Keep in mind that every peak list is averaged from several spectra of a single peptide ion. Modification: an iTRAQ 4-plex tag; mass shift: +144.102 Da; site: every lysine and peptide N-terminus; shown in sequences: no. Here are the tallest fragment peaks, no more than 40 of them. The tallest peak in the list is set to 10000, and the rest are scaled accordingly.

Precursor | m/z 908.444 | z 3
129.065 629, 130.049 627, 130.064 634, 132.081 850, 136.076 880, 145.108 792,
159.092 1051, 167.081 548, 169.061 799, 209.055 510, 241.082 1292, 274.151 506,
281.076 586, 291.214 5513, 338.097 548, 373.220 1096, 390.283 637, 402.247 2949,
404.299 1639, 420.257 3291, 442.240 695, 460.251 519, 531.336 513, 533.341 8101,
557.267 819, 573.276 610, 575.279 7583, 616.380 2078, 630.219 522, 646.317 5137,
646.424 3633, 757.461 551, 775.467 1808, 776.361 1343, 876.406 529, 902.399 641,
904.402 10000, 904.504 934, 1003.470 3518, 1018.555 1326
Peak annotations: 145.108 (tag ion) | 274.151 (b(1)) | 291.214 (y(1)) | 373.220 (b(2)) | 402.247 (y(2)-H2O) | 420.257 (y(2)) | 442.240 (b(3)-H2O) | 460.251 (b(3)) | 533.341 (y(3)) | 557.267 (b(4)-H2O) | 575.279 (b(4)) | 646.317 (b(5)) | 646.424 (y(4)) | 757.461 (y(5)-H2O) | 775.467 (y(5)) | 876.406 (a(7)) | 904.402 (b(7)) | 904.504 (y(6)) | 1003.470 (b(8)) | 1018.555 (y(7))
Match: EVSDAEEVLGQEGSMNEEILEK
Reliability: very high
Modified residues: only the fixed ones
Formula: C108[13C]6H187N27[15N]2O45S
Monoisotopic mass: 2722.3099 Da
Bond coverage: 14 of 21
Residues whose order the peaks leave open: L9-M15

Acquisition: Species of origin: Plasmodium falciparum. Method used for fragmentation: HCD.